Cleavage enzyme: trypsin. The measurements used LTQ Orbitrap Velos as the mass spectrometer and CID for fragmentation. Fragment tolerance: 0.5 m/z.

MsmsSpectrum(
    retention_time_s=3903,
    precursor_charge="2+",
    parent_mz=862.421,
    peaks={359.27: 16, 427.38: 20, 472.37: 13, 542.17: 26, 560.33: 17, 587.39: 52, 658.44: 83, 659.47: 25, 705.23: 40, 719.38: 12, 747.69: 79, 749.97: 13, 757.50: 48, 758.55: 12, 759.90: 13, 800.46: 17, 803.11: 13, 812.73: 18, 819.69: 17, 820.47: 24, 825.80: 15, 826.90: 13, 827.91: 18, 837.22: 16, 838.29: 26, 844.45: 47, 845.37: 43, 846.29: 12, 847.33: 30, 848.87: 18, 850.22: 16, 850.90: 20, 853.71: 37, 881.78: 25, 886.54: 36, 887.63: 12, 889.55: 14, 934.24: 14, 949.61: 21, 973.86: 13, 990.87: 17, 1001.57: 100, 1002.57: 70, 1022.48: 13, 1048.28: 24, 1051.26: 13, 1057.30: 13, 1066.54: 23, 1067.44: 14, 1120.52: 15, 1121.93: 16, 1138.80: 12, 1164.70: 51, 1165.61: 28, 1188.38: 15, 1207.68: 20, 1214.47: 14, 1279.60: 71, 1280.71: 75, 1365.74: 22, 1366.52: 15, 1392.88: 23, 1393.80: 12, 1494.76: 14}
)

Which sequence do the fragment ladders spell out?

In neutral form, the 2+ precursor at m/z 862.421 has a mass of 1722.827 Da.

y-ion ladder, read starting at the C-terminus, from H2O plus a proton (19.018):
y 359.27: +340.25 = a stretch that the mass alone does not identify
y 472.37: +113.10 = L/I
y 587.39: +115.02 = D
y 658.44: +71.05 = A
y 757.50: +99.06 = V
y 886.54: +129.04 = E
y 1001.57: +115.03 = D
y 1164.70: +163.13 = Y
y 1279.60: +114.90 = D
y 1392.88: +113.28 = L/I
Difference between MH+ and the last y ion: 330.95 = a stretch that the mass alone does not identify

b series, read from the N-terminus, starting from a proton (1.007):
b 560.33: +559.32 = a stretch that the mass alone does not identify
b 838.29: +277.96 = a mass that would fit D + Y, or F + M, or M + M(+15.99)
b 1066.54: +228.25 = a mass that would fit D + L/I, or E + V, or M + P, or N + N
b 1365.74: +299.20 = a mass that would fit L/I + W
From the end of the b ladder to the whole peptide (MH+, less water): 340.08 = a stretch that the mass alone does not identify

From these steps alone: <gap 330.95>LDYDEVADL<gap 340.25>. I and L are not distinguished.

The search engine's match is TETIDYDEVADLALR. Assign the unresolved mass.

TET accounts for the 330.95 gap (calc. 331.138).
ALR accounts for the 340.25 gap (calc. 340.222).
Peptide mass: 1722.831 Da (calculated).

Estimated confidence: 99%
Interpreted peaks: y3 at 359.27, y4 at 472.37, b5 at 560.33, y5 at 587.39, y6 at 658.44, y6 M+1 at 659.47, y13 2+ at 747.69, y7 at 757.50, y7 M+1 at 758.55, b7-H2O at 820.47, b7 at 838.29, p-H2O 2+ at 853.71, y8 at 886.54, y8 M+1 at 887.63, y9 at 1001.57, y9 M+1 at 1002.57, b9 at 1066.54, b9 M+1 at 1067.44, y10 at 1164.70, y10 M+1 at 1165.61, y11 at 1279.60, b12 at 1365.74, y12 at 1392.88, y12 M+1 at 1393.80